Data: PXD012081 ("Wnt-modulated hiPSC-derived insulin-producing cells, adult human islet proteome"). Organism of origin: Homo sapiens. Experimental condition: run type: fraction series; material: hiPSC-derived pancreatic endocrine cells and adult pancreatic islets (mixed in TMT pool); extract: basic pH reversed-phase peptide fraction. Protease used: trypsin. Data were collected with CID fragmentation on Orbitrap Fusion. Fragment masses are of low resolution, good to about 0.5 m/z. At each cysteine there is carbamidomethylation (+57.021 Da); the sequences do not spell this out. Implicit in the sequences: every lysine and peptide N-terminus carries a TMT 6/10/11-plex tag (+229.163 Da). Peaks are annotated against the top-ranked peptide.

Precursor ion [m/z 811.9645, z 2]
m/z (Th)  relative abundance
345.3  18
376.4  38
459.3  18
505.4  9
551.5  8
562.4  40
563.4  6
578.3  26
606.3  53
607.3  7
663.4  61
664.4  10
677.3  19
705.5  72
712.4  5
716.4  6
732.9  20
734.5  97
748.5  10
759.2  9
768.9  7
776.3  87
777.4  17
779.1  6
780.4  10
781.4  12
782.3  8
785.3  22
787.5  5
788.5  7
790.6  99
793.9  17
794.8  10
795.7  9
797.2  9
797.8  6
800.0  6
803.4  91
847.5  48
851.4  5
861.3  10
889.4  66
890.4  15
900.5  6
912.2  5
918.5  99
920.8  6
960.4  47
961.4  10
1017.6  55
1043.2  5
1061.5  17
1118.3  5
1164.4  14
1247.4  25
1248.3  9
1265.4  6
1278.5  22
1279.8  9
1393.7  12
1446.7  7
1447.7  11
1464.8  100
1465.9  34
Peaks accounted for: 376.4 y1; 505.4 y2; 562.4 y3; 663.4 y4; 734.5 y5; 847.5 y6; 918.5 y7; 1017.6 y8; 1164.4 y9; 1278.5 y10; 345.3 b1; 459.3 b2; 606.3 b3; 705.5 b4; 776.3 b5; 889.4 b6; 960.4 b7; 1061.5 b8; 716.4 y5-H2O; 900.5 y7-H2O; 578.3 a3; 677.3 a4; 748.5 a5; 803.4 precursor-H2O(2+); 563.4 y3 13C; 607.3 b3 13C; 664.4 y4 13C; 777.4 b5 13C; 890.4 b6 13C; 961.4 b7 13C
Proposed sequence: DNFVALATGEK
Estimated confidence: 99%
Molecular formula: C67[13C]8H121N15[15N]2O22
Theoretical neutral mass: 1621.9081 Da
Precursor mass error: +3.9 ppm
Matched intensity: 67%
Bonds covered: 10 of 10
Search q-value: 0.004
Organism: Homo sapiens
Observed mass: 1621.914 Da